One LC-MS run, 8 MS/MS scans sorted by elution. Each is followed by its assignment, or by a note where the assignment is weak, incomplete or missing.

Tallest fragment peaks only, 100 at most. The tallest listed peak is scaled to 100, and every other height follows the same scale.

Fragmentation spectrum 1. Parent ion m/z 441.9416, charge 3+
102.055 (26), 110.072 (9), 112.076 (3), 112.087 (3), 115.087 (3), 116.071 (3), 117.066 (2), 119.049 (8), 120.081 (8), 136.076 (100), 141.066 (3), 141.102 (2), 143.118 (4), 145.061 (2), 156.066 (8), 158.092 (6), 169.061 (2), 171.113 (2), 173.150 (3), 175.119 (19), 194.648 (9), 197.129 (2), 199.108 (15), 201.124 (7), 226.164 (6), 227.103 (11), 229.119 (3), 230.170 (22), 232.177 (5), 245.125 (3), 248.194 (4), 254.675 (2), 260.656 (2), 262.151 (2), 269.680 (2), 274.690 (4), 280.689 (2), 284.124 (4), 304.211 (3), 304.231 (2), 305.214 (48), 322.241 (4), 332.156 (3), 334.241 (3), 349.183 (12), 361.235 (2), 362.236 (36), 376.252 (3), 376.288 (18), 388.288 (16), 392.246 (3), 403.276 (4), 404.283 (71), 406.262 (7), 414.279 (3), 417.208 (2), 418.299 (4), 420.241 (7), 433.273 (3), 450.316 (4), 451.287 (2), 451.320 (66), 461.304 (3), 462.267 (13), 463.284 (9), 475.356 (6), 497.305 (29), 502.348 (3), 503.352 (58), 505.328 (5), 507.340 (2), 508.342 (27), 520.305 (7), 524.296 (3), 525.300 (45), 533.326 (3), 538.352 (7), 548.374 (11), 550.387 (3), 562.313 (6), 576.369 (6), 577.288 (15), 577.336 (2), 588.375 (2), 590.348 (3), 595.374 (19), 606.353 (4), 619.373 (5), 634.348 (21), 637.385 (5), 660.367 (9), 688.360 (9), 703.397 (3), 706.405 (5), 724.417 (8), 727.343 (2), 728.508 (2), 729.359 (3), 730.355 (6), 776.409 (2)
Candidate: (+304.21)-VVPEGSK(+304.21) - 0.85
Bond coverage: 6 of 6
Order not shown by the fragments: none
Fragment assignments: 404.283 b1+ | 451.320 y1+ | 503.352 b2+ | 305.214 cleaved tag | 102.055 E immonium | 595.374 y3+ | 376.288 a1+ | 724.417 y4+ | 538.352 y2+ | 475.356 a2+ | 226.164 y1++ | 706.405 y4-H2O+ | 284.124 internal-PEG | 269.680 y2++

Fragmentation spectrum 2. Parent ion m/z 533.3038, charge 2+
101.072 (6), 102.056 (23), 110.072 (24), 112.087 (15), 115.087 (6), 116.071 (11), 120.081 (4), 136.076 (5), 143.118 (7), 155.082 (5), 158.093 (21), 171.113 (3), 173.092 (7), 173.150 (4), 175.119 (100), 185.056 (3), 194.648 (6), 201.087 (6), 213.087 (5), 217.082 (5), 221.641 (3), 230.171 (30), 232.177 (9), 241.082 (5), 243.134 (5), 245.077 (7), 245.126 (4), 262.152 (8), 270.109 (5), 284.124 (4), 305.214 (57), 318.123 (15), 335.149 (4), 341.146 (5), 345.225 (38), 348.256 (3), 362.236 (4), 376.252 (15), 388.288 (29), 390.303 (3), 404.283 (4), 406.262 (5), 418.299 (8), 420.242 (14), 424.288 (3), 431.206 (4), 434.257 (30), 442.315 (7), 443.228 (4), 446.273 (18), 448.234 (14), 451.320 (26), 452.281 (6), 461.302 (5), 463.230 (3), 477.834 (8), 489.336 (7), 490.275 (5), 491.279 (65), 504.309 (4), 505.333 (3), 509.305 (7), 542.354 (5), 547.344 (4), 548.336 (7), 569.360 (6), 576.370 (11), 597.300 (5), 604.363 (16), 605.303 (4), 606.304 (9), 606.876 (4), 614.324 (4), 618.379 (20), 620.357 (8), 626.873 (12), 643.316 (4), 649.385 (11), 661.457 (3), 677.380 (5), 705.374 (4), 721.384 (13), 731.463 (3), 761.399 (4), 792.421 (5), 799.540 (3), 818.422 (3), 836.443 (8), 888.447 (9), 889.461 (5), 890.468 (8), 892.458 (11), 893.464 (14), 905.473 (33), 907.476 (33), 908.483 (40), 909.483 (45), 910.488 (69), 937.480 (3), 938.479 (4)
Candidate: (+304.21)-FGPDAVR - 0.40
Fragment assignments: 175.119 y1+ | 305.214 cleaved tag | 345.225 y3+ | 158.093 y1-NH3+ | 112.087 R-NH3 immonium | 721.384 b4+ | 509.305 b2+ | 452.281 b1+ | 792.421 b5+ | 597.300 y6-NH3+ | 614.324 y6+ | 443.228 y4-NH3+ | 120.081 F immonium | 424.288 a1+

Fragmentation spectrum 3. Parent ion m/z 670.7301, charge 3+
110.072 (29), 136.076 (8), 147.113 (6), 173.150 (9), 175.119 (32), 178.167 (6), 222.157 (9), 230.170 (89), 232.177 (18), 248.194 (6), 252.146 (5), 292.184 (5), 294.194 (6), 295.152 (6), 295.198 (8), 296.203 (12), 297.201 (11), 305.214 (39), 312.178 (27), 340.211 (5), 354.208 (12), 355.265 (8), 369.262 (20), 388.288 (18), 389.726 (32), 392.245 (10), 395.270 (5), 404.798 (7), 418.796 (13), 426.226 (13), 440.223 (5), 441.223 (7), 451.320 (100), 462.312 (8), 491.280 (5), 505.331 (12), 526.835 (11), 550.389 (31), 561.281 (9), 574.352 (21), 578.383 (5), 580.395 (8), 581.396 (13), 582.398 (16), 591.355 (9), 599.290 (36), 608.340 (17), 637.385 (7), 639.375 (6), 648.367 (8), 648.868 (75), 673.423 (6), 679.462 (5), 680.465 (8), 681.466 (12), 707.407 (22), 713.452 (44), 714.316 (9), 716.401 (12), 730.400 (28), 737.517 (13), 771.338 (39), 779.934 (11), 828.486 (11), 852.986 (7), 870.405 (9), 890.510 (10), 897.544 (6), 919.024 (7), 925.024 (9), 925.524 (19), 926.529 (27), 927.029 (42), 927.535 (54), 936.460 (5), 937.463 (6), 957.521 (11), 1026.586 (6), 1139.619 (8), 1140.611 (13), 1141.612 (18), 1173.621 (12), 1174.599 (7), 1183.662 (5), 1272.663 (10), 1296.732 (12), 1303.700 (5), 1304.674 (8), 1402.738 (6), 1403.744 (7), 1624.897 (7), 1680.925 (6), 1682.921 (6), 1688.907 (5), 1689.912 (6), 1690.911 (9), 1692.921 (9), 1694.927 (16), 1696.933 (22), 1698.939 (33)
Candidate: no confident match

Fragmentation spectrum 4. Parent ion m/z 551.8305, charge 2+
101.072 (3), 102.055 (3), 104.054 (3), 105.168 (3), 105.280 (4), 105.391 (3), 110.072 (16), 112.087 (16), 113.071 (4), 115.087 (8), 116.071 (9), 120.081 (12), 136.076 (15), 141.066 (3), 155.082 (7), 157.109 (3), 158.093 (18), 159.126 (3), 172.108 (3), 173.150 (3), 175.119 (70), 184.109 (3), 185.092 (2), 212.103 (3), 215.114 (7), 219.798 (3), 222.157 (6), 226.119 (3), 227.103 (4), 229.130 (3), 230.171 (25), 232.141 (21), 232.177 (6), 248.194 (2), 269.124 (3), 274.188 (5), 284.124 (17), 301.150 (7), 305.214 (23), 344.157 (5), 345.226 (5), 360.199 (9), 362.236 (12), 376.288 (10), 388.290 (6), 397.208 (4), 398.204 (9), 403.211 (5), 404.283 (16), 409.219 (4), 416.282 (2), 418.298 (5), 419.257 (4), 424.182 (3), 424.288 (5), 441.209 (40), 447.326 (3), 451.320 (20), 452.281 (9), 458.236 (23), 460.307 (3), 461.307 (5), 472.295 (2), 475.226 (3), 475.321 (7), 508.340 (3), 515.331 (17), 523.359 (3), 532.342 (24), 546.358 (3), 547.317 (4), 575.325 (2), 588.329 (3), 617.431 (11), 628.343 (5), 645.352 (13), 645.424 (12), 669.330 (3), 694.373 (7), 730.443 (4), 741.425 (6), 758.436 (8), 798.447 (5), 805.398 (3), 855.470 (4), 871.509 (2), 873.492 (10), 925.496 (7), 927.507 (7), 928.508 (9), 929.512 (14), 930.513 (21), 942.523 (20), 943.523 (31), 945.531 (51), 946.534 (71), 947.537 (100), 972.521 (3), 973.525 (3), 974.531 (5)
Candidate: (+304.21)-GIGIPGER - 0.65
Fragment assignments: 175.119 y1+ | 441.209 y4-NH3+ | 532.342 b3+ | 305.214 cleaved tag | 458.236 y4+ | 158.093 y1-NH3+ | 284.124 internal-PGE | 112.087 R-NH3 immonium | 645.424 b4+ | 362.236 b1+ | 617.431 a4+ | 475.321 b2+ | 741.425 y7+ | 628.343 y6+ | 344.157 y3-NH3+ | 397.208 internal-IPGE | 157.109 y1-H2O+ | 447.326 a2+ | 102.055 E immonium

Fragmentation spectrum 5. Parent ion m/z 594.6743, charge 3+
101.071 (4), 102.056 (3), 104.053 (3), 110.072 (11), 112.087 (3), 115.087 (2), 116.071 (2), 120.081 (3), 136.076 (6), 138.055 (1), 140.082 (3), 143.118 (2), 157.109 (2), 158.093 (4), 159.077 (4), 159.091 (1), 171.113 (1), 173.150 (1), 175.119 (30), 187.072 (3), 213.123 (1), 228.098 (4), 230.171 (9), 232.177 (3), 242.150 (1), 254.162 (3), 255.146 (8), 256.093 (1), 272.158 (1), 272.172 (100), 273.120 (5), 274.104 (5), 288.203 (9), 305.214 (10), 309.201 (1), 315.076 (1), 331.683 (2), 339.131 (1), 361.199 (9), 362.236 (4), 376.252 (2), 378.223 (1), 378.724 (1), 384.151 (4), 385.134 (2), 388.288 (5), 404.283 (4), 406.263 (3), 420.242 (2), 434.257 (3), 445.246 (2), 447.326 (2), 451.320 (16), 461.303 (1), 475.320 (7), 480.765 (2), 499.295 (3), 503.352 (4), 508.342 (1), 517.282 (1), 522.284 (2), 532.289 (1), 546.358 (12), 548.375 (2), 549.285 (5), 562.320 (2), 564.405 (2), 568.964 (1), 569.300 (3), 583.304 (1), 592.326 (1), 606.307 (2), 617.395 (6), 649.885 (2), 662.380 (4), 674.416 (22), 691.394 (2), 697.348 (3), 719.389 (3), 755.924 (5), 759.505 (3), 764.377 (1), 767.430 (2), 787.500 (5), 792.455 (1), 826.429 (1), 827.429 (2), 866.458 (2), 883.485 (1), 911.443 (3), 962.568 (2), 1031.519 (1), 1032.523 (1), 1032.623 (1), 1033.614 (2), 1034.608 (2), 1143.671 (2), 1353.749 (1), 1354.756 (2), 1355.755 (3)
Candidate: (+304.21)-EDGLFK(+304.21)PDPR - 0.95
Bond coverage: 8 of 9
Order not shown by the fragments: P7-D8
Fragment assignments: 272.172 y2+ | 175.119 y1+ | 305.214 cleaved tag | 255.146 y2-NH3+ | 549.285 b2+ | 755.924 b8++ | 158.093 y1-NH3+ | 719.389 b4+ | 434.257 b1+ | 254.162 y2-H2O+ | 102.056 E immonium | 120.081 F immonium | 112.087 R-NH3 immonium | 406.263 a1+ | 866.458 b5+ | 606.307 b3+ | 649.885 b6++ | 691.394 a4+ | 157.109 y1-H2O+ | 792.455 internal-FK(+304.21)PD

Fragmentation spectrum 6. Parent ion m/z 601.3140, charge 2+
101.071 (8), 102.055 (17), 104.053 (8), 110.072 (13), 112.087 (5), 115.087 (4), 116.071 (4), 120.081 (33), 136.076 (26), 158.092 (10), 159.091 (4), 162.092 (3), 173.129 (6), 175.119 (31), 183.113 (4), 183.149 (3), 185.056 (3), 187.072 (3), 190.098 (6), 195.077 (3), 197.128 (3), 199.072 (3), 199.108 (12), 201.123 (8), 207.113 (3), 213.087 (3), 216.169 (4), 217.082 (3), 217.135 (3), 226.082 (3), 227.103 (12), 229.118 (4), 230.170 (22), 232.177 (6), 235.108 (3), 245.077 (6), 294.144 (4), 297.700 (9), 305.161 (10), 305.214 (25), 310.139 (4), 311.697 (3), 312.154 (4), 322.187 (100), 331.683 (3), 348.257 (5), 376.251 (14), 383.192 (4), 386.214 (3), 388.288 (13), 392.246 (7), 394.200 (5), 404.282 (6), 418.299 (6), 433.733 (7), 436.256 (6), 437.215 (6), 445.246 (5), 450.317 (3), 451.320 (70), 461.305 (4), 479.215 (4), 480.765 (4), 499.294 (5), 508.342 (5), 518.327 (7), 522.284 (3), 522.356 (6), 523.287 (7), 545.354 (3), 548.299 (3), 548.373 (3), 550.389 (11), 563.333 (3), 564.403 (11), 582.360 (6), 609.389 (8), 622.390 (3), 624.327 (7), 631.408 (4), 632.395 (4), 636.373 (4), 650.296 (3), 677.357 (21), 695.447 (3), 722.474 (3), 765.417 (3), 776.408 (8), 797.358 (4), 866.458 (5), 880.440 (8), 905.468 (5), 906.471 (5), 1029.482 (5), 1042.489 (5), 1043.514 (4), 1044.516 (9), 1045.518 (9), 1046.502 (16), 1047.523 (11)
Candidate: (+304.21)-MSLEDFR - 0.70
Fragment assignments: 322.187 y2+ | 120.081 F immonium | 175.119 y1+ | 305.214 cleaved tag | 102.055 E immonium | 305.161 y2-NH3+ | 158.092 y1-NH3+ | 880.440 b5+ | 104.053 M immonium | 523.287 b2+ | 436.256 b1+ | 437.215 y3+ | 112.087 R-NH3 immonium | 636.373 b3+ | 765.417 b4+

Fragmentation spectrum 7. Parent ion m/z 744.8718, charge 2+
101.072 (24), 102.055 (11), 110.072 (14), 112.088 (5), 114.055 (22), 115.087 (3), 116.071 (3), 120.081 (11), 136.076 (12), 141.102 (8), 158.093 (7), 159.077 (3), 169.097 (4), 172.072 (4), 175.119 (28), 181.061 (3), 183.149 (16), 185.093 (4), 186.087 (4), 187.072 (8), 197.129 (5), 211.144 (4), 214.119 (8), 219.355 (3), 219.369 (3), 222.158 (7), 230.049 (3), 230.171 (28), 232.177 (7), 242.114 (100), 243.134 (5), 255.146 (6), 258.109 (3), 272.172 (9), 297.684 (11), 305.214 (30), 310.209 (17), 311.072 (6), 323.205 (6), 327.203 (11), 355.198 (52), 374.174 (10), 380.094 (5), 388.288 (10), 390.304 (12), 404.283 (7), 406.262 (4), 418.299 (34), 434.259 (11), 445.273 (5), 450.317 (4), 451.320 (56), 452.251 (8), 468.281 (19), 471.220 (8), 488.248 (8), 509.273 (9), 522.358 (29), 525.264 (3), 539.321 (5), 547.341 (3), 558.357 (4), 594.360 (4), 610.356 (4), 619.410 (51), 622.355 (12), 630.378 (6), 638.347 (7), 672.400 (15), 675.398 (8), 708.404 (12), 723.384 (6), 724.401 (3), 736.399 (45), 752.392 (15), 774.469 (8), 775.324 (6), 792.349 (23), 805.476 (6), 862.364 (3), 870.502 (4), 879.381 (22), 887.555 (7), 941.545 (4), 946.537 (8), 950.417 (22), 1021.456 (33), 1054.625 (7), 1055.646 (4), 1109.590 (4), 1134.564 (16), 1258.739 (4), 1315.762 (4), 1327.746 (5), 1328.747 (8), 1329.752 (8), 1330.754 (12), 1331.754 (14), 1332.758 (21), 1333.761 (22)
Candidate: (+42.01)-AQILAASPTC(+57.02)QMR - 0.90
Bond coverage: 8 of 12
Order not shown by the fragments: P8-M12
Fragment assignments: 242.114 b2+ | 355.198 b3+ | 1021.456 y9+ | 175.119 y1+ | 101.072 Q immonium | 792.349 y6+ | 950.417 y8+ | 114.055 b1+ | 879.381 y7+ | 468.281 b4+ | 327.203 a3+ | 214.119 a2+ | 158.093 y1-NH3+ | 775.324 y6-NH3+ | 112.088 R-NH3 immonium | 539.321 b5+ | 610.356 b6+
Probably mixed in: (+304.21)-EIAGVIIPSER/2 at m/z 744.44, with 488.248 y4+ | 547.341 b2+ | 675.398 b4+ | 774.469 b5+ | 870.502 y8+ | 887.555 b6+ | 941.545 y9+ | 1054.625 y10+

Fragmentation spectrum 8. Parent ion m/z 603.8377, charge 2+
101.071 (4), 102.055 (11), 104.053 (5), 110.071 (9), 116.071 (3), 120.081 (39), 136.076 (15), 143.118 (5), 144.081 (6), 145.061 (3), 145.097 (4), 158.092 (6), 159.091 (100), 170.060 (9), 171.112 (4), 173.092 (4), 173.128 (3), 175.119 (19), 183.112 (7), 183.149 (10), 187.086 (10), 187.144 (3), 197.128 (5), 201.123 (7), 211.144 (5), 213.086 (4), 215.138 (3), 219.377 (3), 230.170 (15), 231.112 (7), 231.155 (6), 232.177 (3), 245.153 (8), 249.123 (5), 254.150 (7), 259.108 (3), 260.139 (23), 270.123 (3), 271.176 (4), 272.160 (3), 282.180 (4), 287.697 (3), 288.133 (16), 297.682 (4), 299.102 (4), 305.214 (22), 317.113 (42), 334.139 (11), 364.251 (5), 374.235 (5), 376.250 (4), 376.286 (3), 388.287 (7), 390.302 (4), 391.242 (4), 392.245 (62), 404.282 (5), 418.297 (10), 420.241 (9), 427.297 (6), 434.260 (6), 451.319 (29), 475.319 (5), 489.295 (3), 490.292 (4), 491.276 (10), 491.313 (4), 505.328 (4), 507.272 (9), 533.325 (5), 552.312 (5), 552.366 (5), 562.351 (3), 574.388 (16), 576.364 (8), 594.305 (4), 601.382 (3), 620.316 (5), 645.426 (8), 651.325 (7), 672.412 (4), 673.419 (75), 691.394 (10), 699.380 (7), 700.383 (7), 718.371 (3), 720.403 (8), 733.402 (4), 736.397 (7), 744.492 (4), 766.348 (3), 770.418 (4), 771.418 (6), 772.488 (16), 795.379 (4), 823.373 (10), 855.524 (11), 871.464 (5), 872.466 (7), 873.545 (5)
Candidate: (+304.21)-SPIAVTWE - 0.50
Fragment assignments: 159.091 W immonium | 673.419 b4+ | 392.245 b1+ | 305.214 cleaved tag | 574.388 a3+ | 772.488 b5+ | 334.139 y2+ | 855.524 b6-H2O+ | 102.055 E immonium | 645.426 a4+ | 254.150 internal-AVT-H2O | 364.251 a1+ | 282.180 internal-PIA | 744.492 a5+ | 272.160 internal-AVT | 718.371 y6+ | 489.295 b2+

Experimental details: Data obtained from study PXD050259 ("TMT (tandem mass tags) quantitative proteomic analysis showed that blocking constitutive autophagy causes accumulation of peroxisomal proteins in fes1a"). Sample species: Arabidopsis thaliana. Sample details: material: seedlings; medium: MS solid medium. Digestion: trypsin. Note that the data were acquired on Q Exactive HF with HCD fragmentation.